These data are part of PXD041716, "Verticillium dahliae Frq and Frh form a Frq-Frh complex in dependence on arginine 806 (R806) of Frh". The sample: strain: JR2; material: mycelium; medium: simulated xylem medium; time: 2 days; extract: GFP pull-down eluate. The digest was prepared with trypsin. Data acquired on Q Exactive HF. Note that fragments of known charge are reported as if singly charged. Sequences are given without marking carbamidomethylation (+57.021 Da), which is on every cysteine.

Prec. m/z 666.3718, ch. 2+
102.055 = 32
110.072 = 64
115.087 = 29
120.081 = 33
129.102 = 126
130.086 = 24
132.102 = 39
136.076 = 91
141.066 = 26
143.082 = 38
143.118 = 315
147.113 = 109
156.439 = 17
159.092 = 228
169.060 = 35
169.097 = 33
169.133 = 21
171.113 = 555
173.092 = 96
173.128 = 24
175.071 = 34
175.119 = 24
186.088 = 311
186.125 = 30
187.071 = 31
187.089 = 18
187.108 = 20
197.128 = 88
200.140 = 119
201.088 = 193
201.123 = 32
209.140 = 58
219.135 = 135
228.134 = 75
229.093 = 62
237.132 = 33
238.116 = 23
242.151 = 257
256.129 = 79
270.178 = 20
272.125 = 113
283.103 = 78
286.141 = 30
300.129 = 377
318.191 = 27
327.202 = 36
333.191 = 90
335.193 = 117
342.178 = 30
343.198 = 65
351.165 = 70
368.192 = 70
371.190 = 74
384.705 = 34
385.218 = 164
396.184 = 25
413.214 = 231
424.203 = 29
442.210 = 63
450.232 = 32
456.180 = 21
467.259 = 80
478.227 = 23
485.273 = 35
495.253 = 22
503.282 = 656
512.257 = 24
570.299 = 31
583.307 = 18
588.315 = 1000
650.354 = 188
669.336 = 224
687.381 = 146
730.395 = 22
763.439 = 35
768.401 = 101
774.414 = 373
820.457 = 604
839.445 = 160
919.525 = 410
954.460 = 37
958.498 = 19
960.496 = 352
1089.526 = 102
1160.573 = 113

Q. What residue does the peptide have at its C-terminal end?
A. Lysine, K.

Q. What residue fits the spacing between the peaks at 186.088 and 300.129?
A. The observed gap, 114.041, agrees with the residue mass of asparagine (N), 114.043.

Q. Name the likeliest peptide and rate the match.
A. ANNLVGLFPASTK
Probability correct: 99%

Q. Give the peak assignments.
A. y1 = 147.11, y3 = 335.19, y5 = 503.28, y6 = 650.35, y7 = 763.44, y8 = 820.46, y9 = 919.53, b2 = 186.09, b3 = 300.13, b4 = 413.21, y1-H2O = 129.10, y1-NH3 = 130.09, y5-H2O = 485.27, b2-NH3 = 169.06, b3-NH3 = 283.10, b4-NH3 = 396.18, b5-NH3 = 495.25, a4 = 385.22, int. PAS = 256.13, int. NLV = 327.20, int. NNL = 342.18, F immonium = 120.08, b2 13C = 187.09

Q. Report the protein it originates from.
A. Ribosome-associated complex subunit SSZ1 (VDGE_00314, A0A444RX74), residues 360 to 372 (not unique: other genes encoding it, 1).

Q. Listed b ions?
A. b2, b3 and b4.